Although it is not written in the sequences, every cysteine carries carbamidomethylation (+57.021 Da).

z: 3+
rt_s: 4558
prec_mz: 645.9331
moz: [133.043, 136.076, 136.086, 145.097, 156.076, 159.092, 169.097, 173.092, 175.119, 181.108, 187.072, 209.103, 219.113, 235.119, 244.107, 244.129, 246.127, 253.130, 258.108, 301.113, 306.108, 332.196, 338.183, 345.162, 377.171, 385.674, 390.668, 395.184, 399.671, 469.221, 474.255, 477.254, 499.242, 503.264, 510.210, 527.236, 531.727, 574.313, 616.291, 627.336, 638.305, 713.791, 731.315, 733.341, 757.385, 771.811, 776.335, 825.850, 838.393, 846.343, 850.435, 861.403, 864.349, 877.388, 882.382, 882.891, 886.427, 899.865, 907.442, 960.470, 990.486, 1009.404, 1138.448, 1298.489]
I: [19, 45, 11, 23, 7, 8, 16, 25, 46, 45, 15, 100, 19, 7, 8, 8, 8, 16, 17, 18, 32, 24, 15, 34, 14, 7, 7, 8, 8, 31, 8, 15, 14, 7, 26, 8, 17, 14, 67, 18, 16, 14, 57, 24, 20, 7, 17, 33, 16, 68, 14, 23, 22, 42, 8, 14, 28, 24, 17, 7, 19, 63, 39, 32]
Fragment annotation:
175.119,y1+
338.183,y2+
469.221,y3+
235.119,y3++
616.291,y4+
731.315,y5+
846.343,y6+
1009.404,y7+
1138.448,y8+
1298.489,y9+
713.791,y10++
864.349,y12++
899.865,y13++
209.103,b2+
395.184,b3+
510.210,b4+
638.305,b5+
399.671,b6++
377.171,b3-H2O+
390.668,b6-H2O++
181.108,a2+
244.129,internal DK
133.043,imm C(cam)
136.076,imm Y
159.092,imm W
Peptide: HAWDKCEYDDFMYR, 99%
Modified residues: only the fixed ones
Elemental formula: C86H114N22O26S2
Theoretical neutral mass: 1934.7716 Da
Mass error: +3.0 ppm
Bonds covered: 13 of 13
Stretches of unproven order: none

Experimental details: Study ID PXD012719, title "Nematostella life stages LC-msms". The analysed material came from Nematostella vectensis. Cleavage enzyme: trypsin. Instrument: Q Exactive; fragmentation: HCD.